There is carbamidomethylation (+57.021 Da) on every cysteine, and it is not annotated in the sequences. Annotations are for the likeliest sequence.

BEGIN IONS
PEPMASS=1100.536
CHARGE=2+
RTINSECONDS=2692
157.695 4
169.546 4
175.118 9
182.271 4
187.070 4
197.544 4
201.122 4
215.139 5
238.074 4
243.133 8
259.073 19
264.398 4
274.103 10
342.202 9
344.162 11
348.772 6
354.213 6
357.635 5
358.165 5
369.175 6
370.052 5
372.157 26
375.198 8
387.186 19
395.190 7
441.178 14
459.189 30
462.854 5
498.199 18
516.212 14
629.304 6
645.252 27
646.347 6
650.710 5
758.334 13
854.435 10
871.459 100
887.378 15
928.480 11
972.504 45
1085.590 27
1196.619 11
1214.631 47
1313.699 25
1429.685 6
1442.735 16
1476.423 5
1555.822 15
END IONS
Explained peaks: y1 at 175.118, internal GE at 187.070, internal LS at 201.122, internal LT at 215.139, internal EL at 243.133, b2 at 259.073, internal SGE at 274.103, internal LEV at 342.202, a3 at 344.162, b3 at 372.157, y3 at 375.198, internal LSGE at 387.186, b4-CH4SO at 395.190, b4-H2O at 441.178, b4 at 459.189, b5-H2O at 498.199, b5 at 516.212, b6 at 645.252, y6 at 646.347, b7 at 758.334, y8-NH3 at 854.435, y8 at 871.459, b8 at 887.378, y9 at 972.504, y10 at 1085.590, y11-H2O at 1196.619, y11 at 1214.631, y12 at 1313.699, y13 at 1442.735, y14 at 1555.822
Top candidate: (pyro)-QM(ox)LSGELEVELTPQGTLAER (near certain)
Modifications: cyclisation to pyroglutamate on the N-terminus and oxidation on M2 | Elemental formula: C93H154N24O35S | Theoretical neutral mass: 2199.0729 Da | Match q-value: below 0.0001 | Protein: 3-oxoacid CoA-transferase, A subunit (Fjoh_0888, A5FLJ7) | Protein's organism: Flavobacterium johnsoniae | Stretches of unproven order: Q1-M2, P13-Q14, G15-L17, A18-E19

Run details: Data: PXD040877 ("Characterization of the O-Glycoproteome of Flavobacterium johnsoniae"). The sample was sourced from Flavobacterium johnsoniae UW101. The sample: strain: UW101; material: soluble fraction; extract: SDS-PAGE gel bands, trypsin digest. The sample was digested using trypsin. MS/MS acquired on Orbitrap Fusion Lumos.